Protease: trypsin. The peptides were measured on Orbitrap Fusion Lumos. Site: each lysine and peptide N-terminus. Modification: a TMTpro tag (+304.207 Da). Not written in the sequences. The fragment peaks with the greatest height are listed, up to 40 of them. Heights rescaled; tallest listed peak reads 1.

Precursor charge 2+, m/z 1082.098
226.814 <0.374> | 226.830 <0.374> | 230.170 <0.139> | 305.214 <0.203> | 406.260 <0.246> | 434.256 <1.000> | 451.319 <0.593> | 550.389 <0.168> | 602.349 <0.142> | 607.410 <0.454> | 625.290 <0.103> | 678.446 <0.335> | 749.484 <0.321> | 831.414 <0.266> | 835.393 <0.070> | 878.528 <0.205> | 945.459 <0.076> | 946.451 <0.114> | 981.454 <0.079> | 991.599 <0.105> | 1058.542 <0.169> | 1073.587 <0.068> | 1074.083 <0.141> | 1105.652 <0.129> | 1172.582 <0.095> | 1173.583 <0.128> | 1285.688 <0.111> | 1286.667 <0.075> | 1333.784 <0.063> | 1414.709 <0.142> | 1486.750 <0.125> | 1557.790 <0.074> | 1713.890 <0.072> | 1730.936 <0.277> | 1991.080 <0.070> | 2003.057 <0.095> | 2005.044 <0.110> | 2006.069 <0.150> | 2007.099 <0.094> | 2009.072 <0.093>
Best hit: EPANDNINLEAAGVK
Assignment confidence: very strong, 99%
Modified residues: only the fixed ones
Theoretical neutral mass: 2162.1828 Da
Order taken from the database: P2-A3, N4-D5
Peaks accounted for:
305.214  cleaved tag
406.260  a1
434.256  b1
451.319  y1
550.389  y2
602.349  b3
607.410  y3
625.290  int. PANDNI
678.446  y4
749.484  y5
831.414  b5
878.528  y6
945.459  b6
991.599  y7
1058.542  b7
1073.587  precursor-NH3 2+
1074.083  precursor-NH3 2+ 13C
1105.652  y8
1172.582  b8
1173.583  b8 13C
1414.709  b10